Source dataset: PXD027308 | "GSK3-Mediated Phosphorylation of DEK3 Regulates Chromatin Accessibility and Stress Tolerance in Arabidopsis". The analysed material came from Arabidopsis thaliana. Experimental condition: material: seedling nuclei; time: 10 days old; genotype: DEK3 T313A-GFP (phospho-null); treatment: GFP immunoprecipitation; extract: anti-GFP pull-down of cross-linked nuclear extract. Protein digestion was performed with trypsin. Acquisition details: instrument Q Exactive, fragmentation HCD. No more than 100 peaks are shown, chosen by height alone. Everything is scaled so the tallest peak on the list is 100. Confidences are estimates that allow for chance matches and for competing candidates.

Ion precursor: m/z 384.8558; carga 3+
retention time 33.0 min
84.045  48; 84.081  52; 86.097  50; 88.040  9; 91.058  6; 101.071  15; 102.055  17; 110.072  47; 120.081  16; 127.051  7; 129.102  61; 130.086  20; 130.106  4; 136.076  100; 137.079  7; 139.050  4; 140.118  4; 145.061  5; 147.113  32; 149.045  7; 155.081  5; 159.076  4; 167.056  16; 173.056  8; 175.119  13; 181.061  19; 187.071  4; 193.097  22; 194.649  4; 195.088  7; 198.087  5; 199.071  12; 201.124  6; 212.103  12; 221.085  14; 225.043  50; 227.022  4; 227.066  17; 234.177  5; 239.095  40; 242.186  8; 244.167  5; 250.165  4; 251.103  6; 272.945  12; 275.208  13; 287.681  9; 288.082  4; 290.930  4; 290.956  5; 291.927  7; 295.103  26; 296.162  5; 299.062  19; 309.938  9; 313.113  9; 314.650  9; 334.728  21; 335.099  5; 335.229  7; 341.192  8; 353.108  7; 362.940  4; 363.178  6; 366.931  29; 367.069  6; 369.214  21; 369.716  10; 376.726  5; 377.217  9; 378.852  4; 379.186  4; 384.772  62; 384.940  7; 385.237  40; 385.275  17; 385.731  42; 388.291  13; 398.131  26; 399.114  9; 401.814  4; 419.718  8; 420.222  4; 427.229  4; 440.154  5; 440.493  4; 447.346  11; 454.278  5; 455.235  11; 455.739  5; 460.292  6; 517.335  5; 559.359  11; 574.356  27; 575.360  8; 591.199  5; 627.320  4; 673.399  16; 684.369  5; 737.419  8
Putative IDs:
- QDGDYGELKK (99%)
Molecular formula: C49H77N13O19
Calculated mass: 1151.5459 Da
Share of listed intensity explained: 43%
Bonds covered: 7 of 9
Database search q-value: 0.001
Precursor neutral mass: 1151.546 Da
Peak assignments:
mz,ion
136.076,Y immonium
129.102,y1-18
84.081,K-17 immonium
86.097,L/I immonium
84.045,E-18 immonium
147.113,y1
574.356,y5
398.131,b4-18
369.214,y6^2
130.086,y1-17
102.055,E immonium
227.066,b2-17
101.071,a1
388.291,y3
275.208,y2
455.235,y8^2
369.716,y6^2 iso1
399.114,b4-17
287.681,y5^2
88.040,D immonium
737.419,y6
575.360,y5 iso1
137.079,Y immonium iso1
455.739,y8^2 iso1
517.335,y4
379.186,parent-18^3 iso1
378.852,parent-18^3
130.106,y1-18 iso1
250.165,y4-18^2
288.082,DGD internal
194.649,y3^2